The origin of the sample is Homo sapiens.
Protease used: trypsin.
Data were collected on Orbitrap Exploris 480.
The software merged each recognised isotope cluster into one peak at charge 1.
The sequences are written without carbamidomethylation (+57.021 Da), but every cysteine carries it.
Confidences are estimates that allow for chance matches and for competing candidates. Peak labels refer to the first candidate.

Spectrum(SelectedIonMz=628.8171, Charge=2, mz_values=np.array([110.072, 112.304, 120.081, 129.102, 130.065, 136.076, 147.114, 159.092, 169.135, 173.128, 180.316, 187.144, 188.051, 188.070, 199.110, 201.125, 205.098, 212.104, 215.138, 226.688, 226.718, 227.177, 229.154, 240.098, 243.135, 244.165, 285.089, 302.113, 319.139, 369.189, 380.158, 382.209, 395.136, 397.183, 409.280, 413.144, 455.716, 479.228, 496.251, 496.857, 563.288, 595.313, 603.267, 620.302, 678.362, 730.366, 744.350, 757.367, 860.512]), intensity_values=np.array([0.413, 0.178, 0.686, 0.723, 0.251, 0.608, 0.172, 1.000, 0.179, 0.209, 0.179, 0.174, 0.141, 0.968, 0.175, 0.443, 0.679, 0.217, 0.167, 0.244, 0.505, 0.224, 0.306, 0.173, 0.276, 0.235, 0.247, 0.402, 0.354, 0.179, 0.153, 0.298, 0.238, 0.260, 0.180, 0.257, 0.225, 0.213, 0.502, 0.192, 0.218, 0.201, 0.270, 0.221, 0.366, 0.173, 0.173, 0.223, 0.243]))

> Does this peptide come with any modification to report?
Modifications to report: none.

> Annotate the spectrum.
y1 +W 205.098, y2 +N 319.139, b2 +NP 212.104, b4 +NA 397.183, b5 +V 496.251, b6 +V 595.313, y2-NH3 302.113, y6-NH3 744.350, b4-NH3 380.158, b5-NH3 479.228, b7-H2O 678.362, a4 369.189, precursor-NH3++ 620.302, int. PNAV 382.209, immonium W 159.092

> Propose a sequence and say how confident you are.
  NPNAVVTLENW: 99%

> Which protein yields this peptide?
Protein arginine N-methyltransferase 5 (PRMT5, O14744), residues 394 to 404.